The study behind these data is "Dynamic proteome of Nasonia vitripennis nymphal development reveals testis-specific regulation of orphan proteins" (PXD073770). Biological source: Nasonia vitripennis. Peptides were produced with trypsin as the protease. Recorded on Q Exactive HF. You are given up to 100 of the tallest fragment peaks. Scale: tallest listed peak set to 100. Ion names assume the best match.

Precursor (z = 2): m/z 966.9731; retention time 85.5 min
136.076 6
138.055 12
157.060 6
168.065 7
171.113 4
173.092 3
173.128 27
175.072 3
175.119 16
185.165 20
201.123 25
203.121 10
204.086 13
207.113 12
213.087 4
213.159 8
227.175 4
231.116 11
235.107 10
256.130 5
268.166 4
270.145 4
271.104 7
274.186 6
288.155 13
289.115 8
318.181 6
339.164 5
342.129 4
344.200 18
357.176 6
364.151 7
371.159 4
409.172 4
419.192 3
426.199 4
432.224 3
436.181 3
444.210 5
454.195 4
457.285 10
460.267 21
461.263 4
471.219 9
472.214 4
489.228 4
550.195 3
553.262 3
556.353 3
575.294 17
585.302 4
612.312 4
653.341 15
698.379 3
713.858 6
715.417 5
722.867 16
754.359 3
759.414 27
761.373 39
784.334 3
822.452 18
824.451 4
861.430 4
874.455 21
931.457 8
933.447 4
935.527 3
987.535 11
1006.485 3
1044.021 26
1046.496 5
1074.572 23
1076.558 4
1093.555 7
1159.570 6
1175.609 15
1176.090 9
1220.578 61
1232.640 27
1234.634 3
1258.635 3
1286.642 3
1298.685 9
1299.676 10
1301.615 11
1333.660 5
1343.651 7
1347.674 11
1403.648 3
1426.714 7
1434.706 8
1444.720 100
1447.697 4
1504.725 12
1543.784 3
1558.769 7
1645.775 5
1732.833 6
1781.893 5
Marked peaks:
int SS-H2O: 157.060
a2: 173.128
int SS: 175.072
y1: 175.119
b2: 201.123
int PD: 213.087
int LI: 227.175
b3-H2O: 270.145
int SSN-H2O: 271.104
y2: 274.186
b3: 288.155
int SSN: 289.115
b4-H2O: 357.176
int PDGT: 371.159
y3: 460.267
b5-H2O: 471.219
b5: 489.228
y4: 575.294
y12-H2O++: 713.858
y12++: 722.867
y5: 761.373
y6: 874.455
y7: 987.535
y8: 1074.572
y9: 1175.609
y10: 1232.640
y11: 1347.674
y12-H2O: 1426.714
y12: 1444.720
y13: 1558.769
y15: 1732.833
Best hit: SISSNPDGTSLIWDWVR [near certain, 99%]
Elemental formula: C86H129N23O28
Calculated mass: 1931.9377 Da
Error: -3.2 ppm
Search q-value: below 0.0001
Measured neutral mass: 1931.932 Da